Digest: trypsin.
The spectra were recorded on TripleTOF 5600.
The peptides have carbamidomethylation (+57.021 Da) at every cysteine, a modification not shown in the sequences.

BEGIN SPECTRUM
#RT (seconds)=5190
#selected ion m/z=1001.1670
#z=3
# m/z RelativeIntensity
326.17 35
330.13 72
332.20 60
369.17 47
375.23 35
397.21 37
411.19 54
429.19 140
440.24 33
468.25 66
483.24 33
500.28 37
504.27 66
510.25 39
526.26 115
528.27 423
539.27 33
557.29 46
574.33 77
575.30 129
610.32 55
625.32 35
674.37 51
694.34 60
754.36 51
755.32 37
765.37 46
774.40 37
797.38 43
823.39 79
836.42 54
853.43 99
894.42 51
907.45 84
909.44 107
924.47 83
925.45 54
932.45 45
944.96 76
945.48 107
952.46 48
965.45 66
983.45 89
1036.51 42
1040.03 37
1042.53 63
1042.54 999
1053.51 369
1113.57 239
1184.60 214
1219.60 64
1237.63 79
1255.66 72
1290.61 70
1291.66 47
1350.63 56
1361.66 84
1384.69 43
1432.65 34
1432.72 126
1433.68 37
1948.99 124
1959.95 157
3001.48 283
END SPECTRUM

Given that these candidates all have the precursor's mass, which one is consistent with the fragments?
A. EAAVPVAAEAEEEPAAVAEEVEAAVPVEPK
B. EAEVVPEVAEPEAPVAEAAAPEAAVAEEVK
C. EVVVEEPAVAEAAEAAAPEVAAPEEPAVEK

(B)

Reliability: 99%
Peak labels: 326.17 is int VPE, 330.13 is b3, 369.17 is int AAPE, 375.23 is y3, 411.19 is b4-H2O, 429.19 is b4, 504.27 is y4, 510.25 is b5-H2O, 528.27 is b5, 557.29 is y11^2+, 575.30 is y5, 625.32 is b6, 674.37 is y6, 754.36 is b7, 853.43 is b8, 924.47 is b9, 945.48 is y9, 1042.54 is y10, 1053.51 is b10, 1113.57 is y11, 1184.60 is y12, 1237.63 is y25^2+, 1255.66 is y13, 1350.63 is b13, 1384.69 is y14, 1948.99 is y20, 1959.95 is b20, 3001.48 is precursor